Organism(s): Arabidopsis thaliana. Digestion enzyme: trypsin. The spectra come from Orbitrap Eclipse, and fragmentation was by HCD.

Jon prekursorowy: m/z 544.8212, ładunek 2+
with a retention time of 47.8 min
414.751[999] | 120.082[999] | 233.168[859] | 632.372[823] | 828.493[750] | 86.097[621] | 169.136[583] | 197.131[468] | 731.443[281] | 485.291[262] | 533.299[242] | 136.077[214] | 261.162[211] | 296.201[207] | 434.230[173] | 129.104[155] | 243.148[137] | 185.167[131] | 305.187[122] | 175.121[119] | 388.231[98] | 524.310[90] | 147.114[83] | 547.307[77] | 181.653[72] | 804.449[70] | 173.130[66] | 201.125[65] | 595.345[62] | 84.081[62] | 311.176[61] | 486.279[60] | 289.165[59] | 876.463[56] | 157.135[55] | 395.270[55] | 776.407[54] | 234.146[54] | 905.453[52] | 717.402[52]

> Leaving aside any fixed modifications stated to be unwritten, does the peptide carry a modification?
No modifications to list.

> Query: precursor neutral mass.
M = (m/z − 1.00728) × 2 = 1087.628 Da.

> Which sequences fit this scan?
#1 FLPVVVEASK (secure)

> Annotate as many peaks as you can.
* 147.114 = y1
* 234.146 = y2
* 305.187 = y3
* 434.230 = y4
* 533.299 = y5
* 632.372 = y6
* 731.443 = y7
* 828.493 = y8
* 414.751 = y8++
* 261.162 = b2
* 129.104 = y1-H2O
* 243.148 = b2-H2O
* 233.168 = a2
* 169.136 = int(PV-CO)
* 197.131 = int(PV)
* 296.201 = int(PVV)
* 395.270 = int(PVVV)
* 84.081 = Imm-K-NH3
* 86.097 = Imm-L/I
* 120.082 = Imm-F

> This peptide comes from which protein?
Serine/threonine-protein phosphatase 2A 65 kDa regulatory subunit A alpha isoform (PP2AA1, Q38845), residues 515 to 524.

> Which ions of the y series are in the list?
y1, y2, y3, y4, y5, y6, y7 and y8.

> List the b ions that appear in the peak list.
b2.

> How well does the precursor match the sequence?
m/z calculated: 544.8211. Resulting error: +0.1 ppm.